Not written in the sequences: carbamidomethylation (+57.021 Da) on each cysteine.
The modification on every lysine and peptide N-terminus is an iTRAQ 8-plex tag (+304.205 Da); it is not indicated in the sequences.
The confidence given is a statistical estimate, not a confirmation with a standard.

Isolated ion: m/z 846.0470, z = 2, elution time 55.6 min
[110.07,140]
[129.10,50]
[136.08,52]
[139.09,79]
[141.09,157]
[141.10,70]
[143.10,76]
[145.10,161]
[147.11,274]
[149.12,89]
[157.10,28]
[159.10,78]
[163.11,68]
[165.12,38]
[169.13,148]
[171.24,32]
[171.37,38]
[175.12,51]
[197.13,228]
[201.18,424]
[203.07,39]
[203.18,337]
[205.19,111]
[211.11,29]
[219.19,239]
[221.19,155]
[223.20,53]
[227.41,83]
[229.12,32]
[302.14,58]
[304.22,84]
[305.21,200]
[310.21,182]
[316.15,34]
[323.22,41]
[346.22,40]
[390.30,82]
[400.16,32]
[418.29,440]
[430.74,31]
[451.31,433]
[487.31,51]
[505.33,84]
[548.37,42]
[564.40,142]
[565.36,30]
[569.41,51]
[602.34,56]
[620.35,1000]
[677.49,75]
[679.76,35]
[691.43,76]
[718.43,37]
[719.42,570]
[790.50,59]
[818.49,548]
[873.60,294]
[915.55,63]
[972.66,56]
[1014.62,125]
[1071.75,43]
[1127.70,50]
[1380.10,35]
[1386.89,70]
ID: LSDVVPVILK
Assignment confidence: near certain
PTMs: only the fixed ones | Chemical formula: C65[13C]14H139N17[15N]2O20 | Calculated monoisotopic mass: 1690.0854 Da | Precursor error: -3.5 ppm | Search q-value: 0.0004 | Observed mass: 1690.079 Da
Assigned peaks: 169.13 (int(VP-CO)), 197.13 (int(VP)), 203.07 (int(SD)), 302.14 (int(SDV)), 310.21 (int(PVI)), 390.30 (a(1)), 418.29 (b(1)), 451.31 (y(1)), 487.31 (b(2)-H2O), 505.33 (b(2)), 564.40 (y(2)), 602.34 (b(3)-H2O), 620.35 (b(3)), 677.49 (y(3)), 691.43 (a(4)), 719.42 (b(4)), 790.50 (a(5)), 818.49 (b(5)), 873.60 (y(5)), 915.55 (b(6)), 972.66 (y(6)), 1014.62 (b(7)), 1071.75 (y(7)), 1127.70 (b(8))

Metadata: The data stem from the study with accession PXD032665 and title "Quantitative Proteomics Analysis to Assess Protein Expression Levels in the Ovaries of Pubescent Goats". The sample under study is from Capra hircus. Recorded for this sample: strain: Anhui white goat; material: ovary; itraq mix: prepubertal and pubertal ovaries. Protein cleavage by trypsin. Instrument: Q Exactive HF.